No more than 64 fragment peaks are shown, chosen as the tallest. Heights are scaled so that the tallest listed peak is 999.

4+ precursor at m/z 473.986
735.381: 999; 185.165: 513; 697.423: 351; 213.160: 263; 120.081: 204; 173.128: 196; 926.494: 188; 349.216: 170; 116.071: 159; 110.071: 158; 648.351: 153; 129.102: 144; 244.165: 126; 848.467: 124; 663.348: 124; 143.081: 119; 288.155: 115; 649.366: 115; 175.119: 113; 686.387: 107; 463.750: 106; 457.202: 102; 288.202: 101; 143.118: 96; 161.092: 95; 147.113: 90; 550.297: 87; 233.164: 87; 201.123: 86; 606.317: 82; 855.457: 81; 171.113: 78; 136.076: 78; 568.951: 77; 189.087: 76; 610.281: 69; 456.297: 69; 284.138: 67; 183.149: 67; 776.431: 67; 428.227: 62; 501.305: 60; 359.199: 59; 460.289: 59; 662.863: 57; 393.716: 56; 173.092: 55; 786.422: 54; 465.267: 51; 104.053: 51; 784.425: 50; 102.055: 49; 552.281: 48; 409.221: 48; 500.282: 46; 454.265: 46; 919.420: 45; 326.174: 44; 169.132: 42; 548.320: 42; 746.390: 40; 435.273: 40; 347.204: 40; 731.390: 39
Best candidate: STSRPGGFTSEHVDFLR (0.95)
Molecular formula: C82H125N25O27; Calculated mass: 1891.9177 Da; Backbone bonds with an ion: 8 of 16; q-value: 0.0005; Specificity: one end was not made by the enzyme
Peak identities:
735.381: 999 <none>; 185.165: 513 <none>; 697.423: 351 <none>; 213.160: 263 <none>; 120.081: 204 <imm. F>; 173.128: 196 <none>; 926.494: 188 <none>; 349.216: 170 <none>; 116.071: 159 <none>; 110.071: 158 <imm. H>; 648.351: 153 <none>; 129.102: 144 <none>; 244.165: 126 <none>; 848.467: 124 <none>; 663.348: 124 <none>; 143.081: 119 <none>; 288.155: 115 <none>; 649.366: 115 <y5>; 175.119: 113 <y1>; 686.387: 107 <none>; 463.750: 106 <none>; 457.202: 102 <none>; 288.202: 101 <y2>; 143.118: 96 <none>; 161.092: 95 <a2>; 147.113: 90 <none>; 550.297: 87 <y4>; 233.164: 87 <none>; 201.123: 86 <none>; 606.317: 82 <none>; 855.457: 81 <none>; 171.113: 78 <none>; 136.076: 78 <none>; 568.951: 77 <y15^3>; 189.087: 76 <b2>; 610.281: 69 <none>; 456.297: 69 <none>; 284.138: 67 <none>; 183.149: 67 <none>; 776.431: 67 <none>; 428.227: 62 <none>; 501.305: 60 <none>; 359.199: 59 <none>; 460.289: 59 <none>; 662.863: 57 <none>; 393.716: 56 <y6^2>; 173.092: 55 <none>; 786.422: 54 <y6>; 465.267: 51 <none>; 104.053: 51 <none>; 784.425: 50 <none>; 102.055: 49 <imm. E>; 552.281: 48 <y9^2>; 409.221: 48 <none>; 500.282: 46 <none>; 454.265: 46 <none>; 919.420: 45 <none>; 326.174: 44 <none>; 169.132: 42 <none>; 548.320: 42 <none>; 746.390: 40 <none>; 435.273: 40 <y3>; 347.204: 40 <none>; 731.390: 39 <none>

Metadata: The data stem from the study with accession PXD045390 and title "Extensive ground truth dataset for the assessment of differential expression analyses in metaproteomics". Digestion protease: trypsin. Mass spectrometer Orbitrap Exploris 480, fragmentation HCD.